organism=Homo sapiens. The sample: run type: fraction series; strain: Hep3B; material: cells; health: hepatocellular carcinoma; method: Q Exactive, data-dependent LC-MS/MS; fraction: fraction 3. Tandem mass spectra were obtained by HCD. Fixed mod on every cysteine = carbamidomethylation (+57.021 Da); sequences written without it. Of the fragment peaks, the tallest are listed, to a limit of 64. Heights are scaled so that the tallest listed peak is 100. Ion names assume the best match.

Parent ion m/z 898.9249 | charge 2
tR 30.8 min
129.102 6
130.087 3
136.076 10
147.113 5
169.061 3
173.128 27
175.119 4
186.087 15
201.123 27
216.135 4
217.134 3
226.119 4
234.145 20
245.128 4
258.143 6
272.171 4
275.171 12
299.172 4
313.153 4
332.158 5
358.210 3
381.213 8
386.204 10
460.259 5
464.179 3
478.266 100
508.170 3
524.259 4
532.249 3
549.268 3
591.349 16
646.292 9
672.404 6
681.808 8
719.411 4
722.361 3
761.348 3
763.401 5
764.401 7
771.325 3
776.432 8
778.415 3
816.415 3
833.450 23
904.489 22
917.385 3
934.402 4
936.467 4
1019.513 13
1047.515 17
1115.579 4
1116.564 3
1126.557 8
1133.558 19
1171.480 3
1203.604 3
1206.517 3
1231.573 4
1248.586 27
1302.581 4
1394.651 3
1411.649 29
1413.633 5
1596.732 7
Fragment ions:
147.113 → y1 +K
234.145 → y2 +S
381.213 → y3 +F
478.266 → y4 +P
591.349 → y5 +L
719.411 → y6 +Q
776.432 → y7 +G
833.450 → y8 +G
904.489 → y9 +A
1019.513 → y10 +D
1133.558 → y11 +N
1248.586 → y12 +D
1411.649 → y13 +Y
1596.732 → y15 +GQ
201.123 → b2 +SL
258.143 → b3 +G
386.204 → b4 +Q
549.268 → b5 +Y
129.102 → y1-H2O
130.087 → y1-NH3
216.135 → y2-H2O
460.259 → y4-H2O
761.348 → y14-H2O^2
173.128 → a2
358.210 → a4
186.087 → GQ internal
217.134 → PF-CO internal
245.128 → PF internal
299.172 → LGQ internal
332.158 → PFS internal
464.179 → GQYD internal
508.170 → YDND internal
136.076 → immonium Y
Best hit: SLGQYDNDAGGQLPFSK
How sure: very strong
Other candidates: none
Mods: none; Theoretical neutral mass: 1795.8377 Da; Precursor error: -1.4 ppm; Explained intensity: 74%